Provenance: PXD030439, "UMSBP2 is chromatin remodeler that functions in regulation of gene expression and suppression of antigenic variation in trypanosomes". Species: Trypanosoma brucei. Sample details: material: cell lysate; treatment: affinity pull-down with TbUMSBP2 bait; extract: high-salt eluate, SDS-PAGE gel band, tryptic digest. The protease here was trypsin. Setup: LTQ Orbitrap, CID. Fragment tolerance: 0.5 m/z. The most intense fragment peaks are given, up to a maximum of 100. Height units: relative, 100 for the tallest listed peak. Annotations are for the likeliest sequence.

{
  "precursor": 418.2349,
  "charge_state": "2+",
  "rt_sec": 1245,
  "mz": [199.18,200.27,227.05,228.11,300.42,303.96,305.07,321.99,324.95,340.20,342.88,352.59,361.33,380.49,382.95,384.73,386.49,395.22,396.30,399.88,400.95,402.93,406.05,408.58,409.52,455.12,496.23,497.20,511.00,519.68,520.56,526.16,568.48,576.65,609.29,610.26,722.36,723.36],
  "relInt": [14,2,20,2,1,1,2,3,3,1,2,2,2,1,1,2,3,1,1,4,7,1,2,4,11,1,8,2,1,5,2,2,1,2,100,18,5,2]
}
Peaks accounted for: {"496.23": "y4", "609.29": "y5", "305.07": "y5^2", "722.36": "y6", "227.05": "b2", "199.18": "a2", "409.52": "precursor-H2O^2", "497.20": "y4 iso1", "610.26": "y5 iso1", "723.36": "y6 iso1"}
Match: ILIDM[Oxidation]SK, high
Calculated monoisotopic mass: 834.4521 Da
Precursor error: +3.8 ppm
Matched intensity: 76%
Bonds covered: 3 of 6
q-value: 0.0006
From protein: CCT-beta (Tb11.42.0003, Q386W9)
Measured neutral mass: 834.455 Da
Residues whose order the peaks leave open: D4-K7